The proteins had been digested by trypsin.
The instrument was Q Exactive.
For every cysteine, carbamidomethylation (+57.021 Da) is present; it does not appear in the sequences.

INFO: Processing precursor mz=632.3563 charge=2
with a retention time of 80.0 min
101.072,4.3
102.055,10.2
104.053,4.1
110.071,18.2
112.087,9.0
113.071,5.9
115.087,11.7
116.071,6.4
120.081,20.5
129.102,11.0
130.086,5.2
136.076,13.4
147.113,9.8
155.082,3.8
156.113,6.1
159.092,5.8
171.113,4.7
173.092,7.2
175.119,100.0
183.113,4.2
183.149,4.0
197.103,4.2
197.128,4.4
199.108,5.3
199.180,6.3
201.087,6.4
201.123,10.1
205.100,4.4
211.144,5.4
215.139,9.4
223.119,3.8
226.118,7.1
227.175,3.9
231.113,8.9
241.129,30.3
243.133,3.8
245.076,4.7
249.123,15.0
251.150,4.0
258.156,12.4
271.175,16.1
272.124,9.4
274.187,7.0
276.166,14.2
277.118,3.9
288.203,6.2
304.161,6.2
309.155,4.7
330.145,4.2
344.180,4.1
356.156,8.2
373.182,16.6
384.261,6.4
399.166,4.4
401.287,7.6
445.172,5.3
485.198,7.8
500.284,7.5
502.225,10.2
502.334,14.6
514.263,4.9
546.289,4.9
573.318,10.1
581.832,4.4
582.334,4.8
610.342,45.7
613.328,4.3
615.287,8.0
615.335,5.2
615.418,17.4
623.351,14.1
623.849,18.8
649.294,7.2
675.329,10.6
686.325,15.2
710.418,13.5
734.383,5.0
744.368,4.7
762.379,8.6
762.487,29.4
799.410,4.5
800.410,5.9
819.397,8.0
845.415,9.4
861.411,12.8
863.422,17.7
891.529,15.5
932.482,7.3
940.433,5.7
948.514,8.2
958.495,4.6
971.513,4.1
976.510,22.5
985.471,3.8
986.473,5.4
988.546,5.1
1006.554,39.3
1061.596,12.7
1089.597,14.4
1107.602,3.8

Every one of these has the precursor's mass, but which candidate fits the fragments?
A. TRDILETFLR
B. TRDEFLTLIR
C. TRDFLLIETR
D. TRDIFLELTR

Answer: B (TRDEFLTLIR). The counts of b and y ions that match are 9 for A, 17 for B, 9 for C and 9 for D.

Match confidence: very high
Fragment ions:
* 102.055 = immonium E
* 112.087 = immonium R-NH3
* 120.081 = immonium F
* 175.119 = y1
* 197.128 = internal-LT-H2O
* 199.180 = internal-LI-CO
* 215.139 = internal-LT
* 227.175 = internal-LI
* 241.129 = b2-NH3
* 245.076 = internal-DE
* 249.123 = internal-EF-CO
* 258.156 = b2
* 271.175 = y2-NH3
* 277.118 = internal-EF
* 288.203 = y2
* 356.156 = b3-NH3
* 373.182 = b3
* 384.261 = y3-NH3
* 401.287 = y3
* 485.198 = b4-NH3
* 502.225 = b4
* 502.334 = y4
* 573.318 = y9-NH3^2
* 581.832 = y9^2
* 582.334 = y9^2 isotope
* 615.418 = y5
* 623.351 = parent-H2O^2
* 623.849 = parent-NH3^2
* 649.294 = b5
* 734.383 = a6
* 744.368 = b6-H2O
* 762.379 = b6
* 762.487 = y6
* 845.415 = b7-H2O
* 863.422 = b7
* 891.529 = y7
* 948.514 = a8
* 958.495 = b8-H2O
* 976.510 = b8
* 988.546 = y8-H2O
* 1006.554 = y8
* 1061.596 = a9
* 1089.597 = b9